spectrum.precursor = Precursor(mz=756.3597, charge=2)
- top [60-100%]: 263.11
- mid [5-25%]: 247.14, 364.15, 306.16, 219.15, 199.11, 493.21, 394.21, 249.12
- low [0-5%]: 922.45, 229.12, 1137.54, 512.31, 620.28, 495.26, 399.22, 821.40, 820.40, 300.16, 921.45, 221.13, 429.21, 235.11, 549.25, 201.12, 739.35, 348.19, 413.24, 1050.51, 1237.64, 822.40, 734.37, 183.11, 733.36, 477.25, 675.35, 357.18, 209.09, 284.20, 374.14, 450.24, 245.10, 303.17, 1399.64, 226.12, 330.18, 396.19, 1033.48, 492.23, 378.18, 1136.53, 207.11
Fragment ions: 306.16 [y2] | 492.23 [y4] | 549.25 [y5] | 620.28 [y6] | 733.36 [y7] | 820.40 [y8] | 921.45 [y9] | 1136.53 [y11] | 229.12 [b2] | 201.12 [a2] | 348.19 [a3]
Peptide: IDFSQTSLAGADMR
Conf.: strong
Other possibilities: none found
Modifications: none
Calculated mass: 1510.7086 Da
Mass error: -2.5 ppm
Matched intensity: 13%
Cleavages seen: 9 of 13
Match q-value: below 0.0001
From protein: Pentapeptide repeat family protein (CT0918, Q8KDX6)
Location: 25-38
Species: Chlorobaculum tepidum
Order not fixed by the main ion series: I1-D2, S4-Q5, A11-D12, M13-R14

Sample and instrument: Sample from Chlorobaculum tepidum TLS. Conditions of this sample: material: whole cell lysate; time: 20 hours post incubation. Digestion enzyme: trypsin. The spectra were recorded with HCD fragmentation.